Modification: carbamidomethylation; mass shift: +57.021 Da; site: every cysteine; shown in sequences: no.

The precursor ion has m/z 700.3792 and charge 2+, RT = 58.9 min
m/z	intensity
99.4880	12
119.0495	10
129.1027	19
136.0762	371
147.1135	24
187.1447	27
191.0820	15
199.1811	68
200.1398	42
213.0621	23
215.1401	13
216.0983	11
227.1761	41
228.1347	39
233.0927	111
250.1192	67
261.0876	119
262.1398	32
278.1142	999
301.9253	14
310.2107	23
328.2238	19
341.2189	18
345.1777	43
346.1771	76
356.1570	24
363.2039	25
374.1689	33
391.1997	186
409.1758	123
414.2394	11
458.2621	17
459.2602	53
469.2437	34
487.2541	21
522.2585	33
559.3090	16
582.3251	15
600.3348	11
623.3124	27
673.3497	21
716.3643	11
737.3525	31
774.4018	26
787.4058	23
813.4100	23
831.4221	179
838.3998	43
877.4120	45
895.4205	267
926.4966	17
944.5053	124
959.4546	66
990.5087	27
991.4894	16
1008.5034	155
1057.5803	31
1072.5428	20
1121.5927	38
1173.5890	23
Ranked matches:
1. LLTIGDANGEIQR (prob. 90%)
Modifications: none | Formula: C59H102N18O21 | Intensity explained: 7% | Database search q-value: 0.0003 | Source protein: Histone-arginine methyltransferase CARM1 (CARM1, Q86X55) | Observed mass: 1398.744 Da
What each peak is: 199.1811 [a2], 227.1761 [b2], 310.2107 [b3-H2O], 328.2238 [b3], 716.3643 [y6], 787.4058 [y7], 959.4546 [y9], 1072.5428 [y10], 1173.5890 [y11]
Likely interfering peptide: YNILGTNTIM(ox)DK, charge 2, m/z 699.85; its peaks: 147.1135 [y1], 262.1398 [y2], 278.1142 [b2], 391.1997 [b3], 409.1758 [y3], 522.2585 [y4], 623.3124 [y5], 737.3525 [y6], 838.3998 [y7], 895.4205 [y8], 1008.5034 [y9], 1121.5927 [y10]

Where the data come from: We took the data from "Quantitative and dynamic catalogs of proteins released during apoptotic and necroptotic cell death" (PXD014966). The sample was prepared from Homo sapiens. Sample details: time: 3 h; method: label-free. The protein sample was treated with trypsin for digestion. The data were collected using HCD fragmentation.